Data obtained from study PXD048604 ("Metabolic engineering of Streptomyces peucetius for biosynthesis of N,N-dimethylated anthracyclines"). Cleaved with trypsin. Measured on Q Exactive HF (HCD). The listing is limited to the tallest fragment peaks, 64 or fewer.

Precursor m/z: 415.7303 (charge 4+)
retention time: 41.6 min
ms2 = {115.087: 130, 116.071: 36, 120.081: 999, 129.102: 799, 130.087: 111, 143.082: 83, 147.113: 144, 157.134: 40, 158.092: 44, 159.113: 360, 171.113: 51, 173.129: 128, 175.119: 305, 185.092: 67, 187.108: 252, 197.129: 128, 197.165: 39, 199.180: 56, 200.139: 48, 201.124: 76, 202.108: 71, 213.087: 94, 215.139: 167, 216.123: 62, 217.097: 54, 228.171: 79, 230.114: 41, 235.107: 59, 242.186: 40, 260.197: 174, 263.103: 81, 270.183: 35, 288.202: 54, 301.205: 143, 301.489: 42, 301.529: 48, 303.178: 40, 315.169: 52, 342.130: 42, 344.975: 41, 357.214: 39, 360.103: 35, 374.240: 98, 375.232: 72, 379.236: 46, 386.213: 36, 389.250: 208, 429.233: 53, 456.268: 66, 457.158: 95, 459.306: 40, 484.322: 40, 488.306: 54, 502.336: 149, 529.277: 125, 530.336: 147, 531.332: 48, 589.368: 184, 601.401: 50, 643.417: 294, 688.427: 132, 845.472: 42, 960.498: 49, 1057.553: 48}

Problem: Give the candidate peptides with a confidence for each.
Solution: FDVKIPDEDVKNLK (prob. 0.99)

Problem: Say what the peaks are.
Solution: 120.081 F immonium; 129.102 y1-18; 130.087 y1-17; 147.113 y1; 235.107 a2; 242.186 y2-18; 260.197 y2; 263.103 b2; 301.205 y5^2+; 342.130 PDE internal; 357.214 y3-17; 360.103 DED internal; 374.240 y3; 457.158 PDED internal; 484.322 y4-18; 502.336 y4; 529.277 y9^2+; 601.401 y5; 845.472 y7; 960.498 y8; 1057.553 y9

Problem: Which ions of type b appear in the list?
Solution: b2.